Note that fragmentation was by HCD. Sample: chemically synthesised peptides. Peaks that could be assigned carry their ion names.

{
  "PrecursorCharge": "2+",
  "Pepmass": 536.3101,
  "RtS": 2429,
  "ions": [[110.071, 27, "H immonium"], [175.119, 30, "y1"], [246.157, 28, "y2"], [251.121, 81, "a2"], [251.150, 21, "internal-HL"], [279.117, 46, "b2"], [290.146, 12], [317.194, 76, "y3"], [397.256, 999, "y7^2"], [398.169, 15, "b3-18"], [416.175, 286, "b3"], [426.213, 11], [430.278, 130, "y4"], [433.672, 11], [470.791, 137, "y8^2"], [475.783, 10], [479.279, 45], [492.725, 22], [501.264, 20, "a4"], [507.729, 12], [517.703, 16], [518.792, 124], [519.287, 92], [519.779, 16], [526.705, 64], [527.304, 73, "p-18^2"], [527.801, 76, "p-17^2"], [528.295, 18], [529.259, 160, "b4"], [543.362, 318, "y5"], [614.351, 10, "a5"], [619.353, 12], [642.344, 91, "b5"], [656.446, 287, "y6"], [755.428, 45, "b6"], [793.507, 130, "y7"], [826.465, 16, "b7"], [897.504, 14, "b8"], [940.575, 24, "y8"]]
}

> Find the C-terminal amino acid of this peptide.
R, that is, arginine.

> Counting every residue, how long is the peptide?
It has 9 residues.

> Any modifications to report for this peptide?
Negative.

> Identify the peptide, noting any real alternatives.
#1 MFHLLLAAR - 0.99

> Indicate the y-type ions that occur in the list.
y1, y2, y3, y4, y5, y6, y7 and y8.

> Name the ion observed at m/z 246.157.
The signal at m/z 246.157 corresponds to y2, namely the last 2 residues (AR), charge 1+.

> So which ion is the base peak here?
That peak, m/z 397.256, is y7^2: the last 7 residues (HLLLAAR), charge 2+.

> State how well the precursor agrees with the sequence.
The calculated value is m/z 536.3102, and the resulting error is -0.2 ppm.